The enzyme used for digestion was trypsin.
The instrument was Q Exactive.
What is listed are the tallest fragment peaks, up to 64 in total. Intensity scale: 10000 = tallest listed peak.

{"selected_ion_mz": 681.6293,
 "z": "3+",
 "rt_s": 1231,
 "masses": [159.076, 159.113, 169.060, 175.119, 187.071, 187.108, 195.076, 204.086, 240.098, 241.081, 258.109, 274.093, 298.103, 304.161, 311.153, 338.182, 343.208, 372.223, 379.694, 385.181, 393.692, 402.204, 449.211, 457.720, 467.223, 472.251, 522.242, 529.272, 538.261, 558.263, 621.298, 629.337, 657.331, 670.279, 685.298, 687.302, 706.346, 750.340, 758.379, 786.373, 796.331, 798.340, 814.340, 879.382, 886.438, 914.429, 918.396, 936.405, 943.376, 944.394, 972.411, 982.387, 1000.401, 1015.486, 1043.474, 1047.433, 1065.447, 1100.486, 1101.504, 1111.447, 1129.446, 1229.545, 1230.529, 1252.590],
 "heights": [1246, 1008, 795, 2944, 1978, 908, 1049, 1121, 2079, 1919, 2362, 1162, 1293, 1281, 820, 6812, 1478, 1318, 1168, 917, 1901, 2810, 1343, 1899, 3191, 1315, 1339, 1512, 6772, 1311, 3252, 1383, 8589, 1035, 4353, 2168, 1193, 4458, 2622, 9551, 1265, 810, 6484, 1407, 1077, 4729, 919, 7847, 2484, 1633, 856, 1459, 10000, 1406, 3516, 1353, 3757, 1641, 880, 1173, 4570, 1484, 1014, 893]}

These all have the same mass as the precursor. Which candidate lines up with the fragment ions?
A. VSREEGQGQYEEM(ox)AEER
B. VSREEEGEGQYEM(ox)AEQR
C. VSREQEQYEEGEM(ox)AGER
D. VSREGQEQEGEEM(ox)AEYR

D, peptide VSREGQEQEGEEM(ox)AEYR.

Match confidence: secure
Peaks accounted for: int(EG-28) at 159.076 | a2 at 159.113 | int(EG-18) at 169.060 | y1 at 175.119 | int(EG) at 187.071 | b2 at 187.108 | int(QE-18) at 240.098 | int(QE) at 258.109 | y2 at 338.182 | b3 at 343.208 | b7-17(2+) at 385.181 | b7(2+) at 393.692 | y3-18 at 449.211 | b8(2+) at 457.720 | y3 at 467.223 | b4 at 472.251 | b9(2+) at 522.242 | b5 at 529.272 | y4 at 538.261 | y5-64 at 621.298 | a6 at 629.337 | b6 at 657.331 | y5 at 685.298 | y6-64 at 750.340 | a7 at 758.379 | b7 at 786.373 | y6-18 at 796.331 | y6 at 814.340 | y7-64 at 879.382 | a8 at 886.438 | b8 at 914.429 | y8-64 at 936.405 | y7 at 943.376 | y16(2+) at 972.411 | y8-18 at 982.387 | y8 at 1000.401 | b9 at 1043.474 | y9-64 at 1065.447 | b10 at 1100.486 | y9-18 at 1111.447 | y9 at 1129.446 | b11 at 1229.545